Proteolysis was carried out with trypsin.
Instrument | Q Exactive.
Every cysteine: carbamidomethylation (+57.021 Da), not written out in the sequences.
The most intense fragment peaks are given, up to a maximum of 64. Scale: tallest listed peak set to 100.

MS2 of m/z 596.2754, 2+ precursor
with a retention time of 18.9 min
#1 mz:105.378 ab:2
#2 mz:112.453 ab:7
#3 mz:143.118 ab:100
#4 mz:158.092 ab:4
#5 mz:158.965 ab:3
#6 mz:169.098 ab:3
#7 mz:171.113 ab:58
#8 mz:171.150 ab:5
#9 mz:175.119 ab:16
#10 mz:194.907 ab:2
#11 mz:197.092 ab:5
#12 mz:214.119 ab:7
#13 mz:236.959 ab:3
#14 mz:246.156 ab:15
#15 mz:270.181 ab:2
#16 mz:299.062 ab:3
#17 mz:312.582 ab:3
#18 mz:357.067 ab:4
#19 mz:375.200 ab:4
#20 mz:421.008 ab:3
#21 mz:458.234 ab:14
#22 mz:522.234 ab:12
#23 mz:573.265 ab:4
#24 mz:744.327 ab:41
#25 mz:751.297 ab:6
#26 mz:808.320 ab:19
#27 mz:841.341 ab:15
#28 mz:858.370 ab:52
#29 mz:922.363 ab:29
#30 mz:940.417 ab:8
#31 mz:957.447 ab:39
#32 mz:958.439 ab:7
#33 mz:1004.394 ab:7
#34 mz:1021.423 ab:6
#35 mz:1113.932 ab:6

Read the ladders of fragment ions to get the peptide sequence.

Charge 2+ and m/z 596.2754 put the neutral mass of the precursor at 1190.536 Da.

In the y series, reading runs from the C-terminus and begins at water plus a proton (19.018):
y1 175.119: +156.101 = R
y2 246.156: +71.037 = A
y3 375.200: +129.044 = E
y4 522.234: +147.034 = M(+15.99)
y6 751.297: +229.063 = perhaps D + N (order unknown)
y7 808.320: +57.023 = G
y8 922.363: +114.043 = N
y9 1021.423: +99.060 = V
Between the last y ion and the whole peptide (MH+): 170.12 = perhaps A + V, or G + L/I (order unknown)

From the N-terminus, the b series, with one proton (1.007) as its origin:
b2 171.113: +170.106 = perhaps A + V, or G + L/I (order unknown)
b3 270.181: +99.068 = V

Together the steps give <gap 170.106>VNG<gap 229.063>M(ox)EAR, with each open stretch written as its mass.

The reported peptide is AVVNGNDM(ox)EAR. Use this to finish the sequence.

AV accounts for the 170.106 gap (calc. 170.106).
ND accounts for the 229.063 gap (calc. 229.070).
Total: 1190.535 Da calculated, 1190.536 Da from the precursor.

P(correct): 99%
Ions assigned: {"175.119": "y(1)", "246.156": "y(2)", "375.200": "y(3)", "522.234": "y(4)", "751.297": "y(6)", "808.320": "y(7)", "922.363": "y(8)", "1021.423": "y(9)", "171.113": "b(2)", "270.181": "b(3)", "158.092": "y(1)-NH3", "458.234": "y(4)-CH4SO", "573.265": "y(5)-CH4SO", "744.327": "y(7)-CH4SO", "858.370": "y(8)-CH4SO", "1004.394": "y(9)-NH3", "143.118": "a(2)", "214.119": "internal-VN"}